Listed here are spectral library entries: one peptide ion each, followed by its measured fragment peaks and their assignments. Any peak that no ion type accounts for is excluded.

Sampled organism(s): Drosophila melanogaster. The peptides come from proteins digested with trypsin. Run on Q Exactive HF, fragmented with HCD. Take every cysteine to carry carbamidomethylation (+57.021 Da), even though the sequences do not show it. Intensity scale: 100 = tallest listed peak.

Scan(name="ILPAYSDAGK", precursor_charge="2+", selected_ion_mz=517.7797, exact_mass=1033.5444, peakList={84.082: (12.1, "Imm-K-NH3"), 86.097: (87.5, "Imm-L/I"), 129.102: (14.1, "y1-H2O"), 130.087: (3.9, "y1-NH3"), 136.076: (8.8, "Imm-Y"), 141.102: (100.0, "int. PA-CO"), 147.113: (12.4, "y1"), 169.097: (55.1, "int. PA"), 186.125: (3.7, "y2-H2O"), 199.181: (48.8, "a2"), 204.134: (15.2, "y2"), 227.175: (12.6, "b2"), 275.170: (18.5, "y3"), 332.160: (3.1, "int. PAY"), 366.130: (3.5, "int. YSD"), 390.198: (3.3, "y4"), 404.695: (57.0, "y8^2"), 477.232: (11.6, "y5"), 534.221: (14.4, "int. PAYSD"), 640.294: (35.4, "y6"), 711.332: (32.4, "y7"), 808.384: (40.8, "y8")})
Reliability: 99%

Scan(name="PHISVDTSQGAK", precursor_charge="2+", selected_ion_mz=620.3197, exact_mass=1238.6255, peakList={86.097: (3.3, "Imm-L/I"), 101.071: (1.7, "Imm-Q"), 110.072: (23.3, "Imm-H"), 129.066: (2.7, "int. GA"), 129.102: (11.6, "y1-H2O"), 130.086: (5.5, "y1-NH3"), 147.113: (9.1, "y1"), 207.124: (10.0, "a2"), 223.155: (11.1, "int. HI-CO"), 235.119: (100.0, "b2"), 251.150: (11.0, "int. HI"), 258.145: (1.5, "y3-NH3"), 275.170: (6.5, "y3"), 348.203: (10.2, "b3"), 403.228: (3.1, "y4"), 490.260: (2.9, "y5"), 571.793: (12.8, "y11^2"), 591.311: (10.6, "y6"), 649.327: (1.6, "b6"), 706.336: (7.8, "y7"), 805.407: (5.9, "y8"), 892.437: (39.3, "y9"), 1005.520: (35.4, "y10")})
Reliability: 98%